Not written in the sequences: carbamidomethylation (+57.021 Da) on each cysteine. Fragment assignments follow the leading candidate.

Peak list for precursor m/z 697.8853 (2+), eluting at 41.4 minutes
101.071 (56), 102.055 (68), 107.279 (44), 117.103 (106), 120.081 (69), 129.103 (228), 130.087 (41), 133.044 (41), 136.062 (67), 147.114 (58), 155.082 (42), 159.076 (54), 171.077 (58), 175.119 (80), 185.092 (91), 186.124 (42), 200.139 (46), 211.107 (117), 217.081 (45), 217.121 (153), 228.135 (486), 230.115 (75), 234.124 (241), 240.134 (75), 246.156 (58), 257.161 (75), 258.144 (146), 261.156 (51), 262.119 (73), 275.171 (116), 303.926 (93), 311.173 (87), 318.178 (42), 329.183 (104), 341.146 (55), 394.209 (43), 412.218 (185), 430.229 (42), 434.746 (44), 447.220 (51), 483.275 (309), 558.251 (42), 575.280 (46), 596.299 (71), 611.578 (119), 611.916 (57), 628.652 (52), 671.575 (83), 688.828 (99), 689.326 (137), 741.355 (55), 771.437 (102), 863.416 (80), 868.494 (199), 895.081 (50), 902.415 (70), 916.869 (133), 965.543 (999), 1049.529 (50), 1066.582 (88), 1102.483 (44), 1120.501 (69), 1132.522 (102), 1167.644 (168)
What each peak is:
| m/z | ion |
|---|---|
| 965.543 | y(9)+ |
| 228.135 | b(2)+ |
| 483.275 | y(9)++ |
| 129.103 | y(1)-H2O+ |
| 868.494 | y(8)+ |
| 412.218 | b(4)-H2O+ |
| 1167.644 | y(11)+ |
| 258.144 | y(2)-NH3+ |
| 211.107 | b(2)-NH3+ |
| 275.171 | y(2)+ |
| 329.183 | b(3)+ |
| 771.437 | y(7)+ |
| 1066.582 | y(10)+ |
| 311.173 | b(3)-H2O+ |
| 257.161 | y(2)-H2O+ |
| 230.115 | int. QT |
| 147.114 | y(1)+ |
| 101.071 | imm(Q) |
| 200.139 | a(2)+ |
| 434.746 | y(8)++ |
| 430.229 | b(4)+ |
| 130.087 | y(1)-NH3+ |
Interpretation: VQTTPPPTIQGQK (0.99)
Formula: C61H103N17O20 | Calculated mass: 1393.7565 Da | Error: -0.3 ppm | Explained intensity: 55% | Bonds covered: 7 of 12 | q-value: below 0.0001 | Protein match: AP2-associated protein kinase 1 (Aak1, Q3UHJ0) | Location: 601-613 | Precursor neutral mass: 1393.756 Da

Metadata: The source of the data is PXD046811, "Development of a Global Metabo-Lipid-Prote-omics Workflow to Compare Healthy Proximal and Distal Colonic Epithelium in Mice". The sample analysed here came from Mus musculus. Recorded for this sample: genotype: wild type; health: healthy. The protein sample was treated with trypsin for digestion. Tandem mass spectra were obtained on Q Exactive HF-X by means of HCD fragmentation.